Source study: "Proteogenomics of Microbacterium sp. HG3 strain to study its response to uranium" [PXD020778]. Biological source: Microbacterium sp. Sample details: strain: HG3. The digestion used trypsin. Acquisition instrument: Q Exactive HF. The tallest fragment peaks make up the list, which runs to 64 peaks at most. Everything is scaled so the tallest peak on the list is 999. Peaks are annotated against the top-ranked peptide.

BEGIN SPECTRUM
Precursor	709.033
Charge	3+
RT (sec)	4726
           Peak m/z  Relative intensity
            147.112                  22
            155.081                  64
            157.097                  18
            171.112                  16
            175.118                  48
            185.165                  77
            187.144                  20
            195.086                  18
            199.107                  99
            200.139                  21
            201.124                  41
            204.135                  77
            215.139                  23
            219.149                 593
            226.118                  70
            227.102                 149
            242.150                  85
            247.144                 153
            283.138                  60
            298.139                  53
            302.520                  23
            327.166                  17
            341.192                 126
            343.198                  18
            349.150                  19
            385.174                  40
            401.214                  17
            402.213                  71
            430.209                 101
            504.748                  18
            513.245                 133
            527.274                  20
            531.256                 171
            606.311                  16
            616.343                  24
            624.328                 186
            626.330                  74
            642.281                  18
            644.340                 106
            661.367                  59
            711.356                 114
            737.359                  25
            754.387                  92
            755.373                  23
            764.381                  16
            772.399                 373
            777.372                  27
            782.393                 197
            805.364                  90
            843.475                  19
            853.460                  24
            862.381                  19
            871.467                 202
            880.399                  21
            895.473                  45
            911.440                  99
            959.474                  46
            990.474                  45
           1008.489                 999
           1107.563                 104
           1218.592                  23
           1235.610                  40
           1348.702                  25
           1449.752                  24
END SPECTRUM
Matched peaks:
147.112,y1 +K
204.135,y2 +G
341.192,y3 +H
527.274,y4 +W
624.328,y5 +P
711.356,y6 +S
782.393,y7 +A
911.440,y8 +E
1008.489,y9 +P
504.748,y9++
1107.563,y10 +V
1235.610,y11 +Q
1348.702,y12 +L
1449.752,y13 +T
247.144,b2 +FV
401.214,b4 +PG
764.381,y7-H2O
990.474,y9-H2O
1218.592,y11-NH3
219.149,a2
155.081,internal-PG
187.144,internal-TL-CO
195.086,internal-HG
199.107,internal-PE-CO
215.139,internal-TL
226.118,internal-PGA
227.102,internal-PE
242.150,internal-LQ
283.138,internal-PGAG
298.139,internal-PEA
343.198,internal-TLQ
385.174,internal-PEAS
430.209,internal-PGAGF
531.256,internal-PGAGFT
Match: FVPGAGFTLQVPEASPWHGK (0.99)
Modified residues: none; Molecular formula: C101H145N25O26; Theoretical neutral mass: 2124.0793 Da; Matched intensity: 68%; Bonds covered: 15 of 19; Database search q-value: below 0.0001; Protein: Ribosome maturation factor RimM (rimM, A0ACD4B1K8); Residues whose order the peaks leave open: F1-V2, P3-G4, A5-F7